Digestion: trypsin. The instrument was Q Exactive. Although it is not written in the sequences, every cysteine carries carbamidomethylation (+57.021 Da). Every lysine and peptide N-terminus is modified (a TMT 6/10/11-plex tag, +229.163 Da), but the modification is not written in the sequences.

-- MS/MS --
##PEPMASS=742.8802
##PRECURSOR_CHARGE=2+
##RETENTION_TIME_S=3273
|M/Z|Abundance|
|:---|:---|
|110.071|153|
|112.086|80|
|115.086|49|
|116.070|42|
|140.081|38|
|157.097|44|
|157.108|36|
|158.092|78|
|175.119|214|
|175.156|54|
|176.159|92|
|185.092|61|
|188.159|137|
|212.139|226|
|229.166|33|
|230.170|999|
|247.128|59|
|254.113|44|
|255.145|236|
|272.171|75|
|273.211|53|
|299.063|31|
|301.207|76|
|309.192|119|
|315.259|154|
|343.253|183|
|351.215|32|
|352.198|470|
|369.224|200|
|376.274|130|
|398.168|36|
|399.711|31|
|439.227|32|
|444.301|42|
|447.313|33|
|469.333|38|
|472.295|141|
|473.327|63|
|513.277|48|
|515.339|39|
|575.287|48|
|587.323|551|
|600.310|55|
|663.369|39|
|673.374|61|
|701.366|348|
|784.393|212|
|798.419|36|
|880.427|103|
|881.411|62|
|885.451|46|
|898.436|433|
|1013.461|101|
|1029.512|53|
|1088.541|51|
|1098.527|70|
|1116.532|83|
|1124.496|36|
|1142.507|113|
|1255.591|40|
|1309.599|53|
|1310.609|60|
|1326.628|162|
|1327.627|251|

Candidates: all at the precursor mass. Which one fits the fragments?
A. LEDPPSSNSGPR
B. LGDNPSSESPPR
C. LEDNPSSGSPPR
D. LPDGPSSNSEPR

C.

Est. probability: 99%
Peak labels: 112.086 -> immonium R-NH3, 157.097 -> PS-CO internal, 157.108 -> y1-H2O+, 158.092 -> y1-NH3+, 175.119 -> y1+, 185.092 -> PS internal, 230.170 -> intact tag, 255.145 -> y2-NH3+, 272.171 -> y2+, 315.259 -> a1+, 343.253 -> b1+, 351.215 -> y3-H2O+, 352.198 -> y3-NH3+, 369.224 -> y3+, 439.227 -> y4-NH3+, 444.301 -> a2+, 472.295 -> b2+, 513.277 -> y5+, 587.323 -> b3+, 600.310 -> y6+, 673.374 -> a4+, 701.366 -> b4+, 784.393 -> y8+, 798.419 -> b5+, 880.427 -> y9-H2O+, 881.411 -> y9-NH3+, 885.451 -> b6+, 898.436 -> y9+, 1013.461 -> y10+, 1029.512 -> b8+, 1088.541 -> a9+, 1098.527 -> b9-H2O+, 1116.532 -> b9+, 1124.496 -> y11-H2O+, 1142.507 -> y11+